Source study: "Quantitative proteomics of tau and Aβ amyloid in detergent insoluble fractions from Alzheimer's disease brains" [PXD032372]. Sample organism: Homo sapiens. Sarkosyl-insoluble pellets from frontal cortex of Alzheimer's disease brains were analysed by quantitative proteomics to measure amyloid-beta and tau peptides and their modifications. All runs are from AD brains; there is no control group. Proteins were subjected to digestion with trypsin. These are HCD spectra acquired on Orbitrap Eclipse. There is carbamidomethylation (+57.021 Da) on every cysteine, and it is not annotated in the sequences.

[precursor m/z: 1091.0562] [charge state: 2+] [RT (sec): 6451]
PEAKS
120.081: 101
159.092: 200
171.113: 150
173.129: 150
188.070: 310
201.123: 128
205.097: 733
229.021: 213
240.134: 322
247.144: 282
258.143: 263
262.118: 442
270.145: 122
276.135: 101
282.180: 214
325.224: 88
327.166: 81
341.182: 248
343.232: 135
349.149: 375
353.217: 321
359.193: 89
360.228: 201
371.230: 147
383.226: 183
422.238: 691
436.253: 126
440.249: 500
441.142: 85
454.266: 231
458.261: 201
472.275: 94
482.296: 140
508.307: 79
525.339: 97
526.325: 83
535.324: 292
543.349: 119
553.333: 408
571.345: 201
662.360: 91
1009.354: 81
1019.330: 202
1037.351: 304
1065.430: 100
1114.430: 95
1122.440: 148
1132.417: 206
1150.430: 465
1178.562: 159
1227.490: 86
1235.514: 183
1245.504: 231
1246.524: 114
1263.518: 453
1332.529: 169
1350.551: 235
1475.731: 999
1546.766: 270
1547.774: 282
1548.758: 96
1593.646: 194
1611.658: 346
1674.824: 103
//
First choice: VFLFQAPSLEQMQSWITR 90%
Formula: C101H153N25O27S
Calculated monoisotopic mass: 2180.1088 Da
Precursor error: -5.0 ppm
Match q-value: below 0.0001
From protein: PH and SEC7 domain-containing protein 1 (PSD, A5PKW4)
Protein positions: 846-863
Protein's organism: Homo sapiens
Order taken from the database: V1-F2, P7-L9, E10-Q13, S14-R18
Marked peaks:
immonium F 120.08
immonium W 159.09
b2 247.14
b3 360.23
y5 662.36
y9 1178.56
y12 1475.73
y13 1546.77
y13 isotope 1547.77
y14 1674.82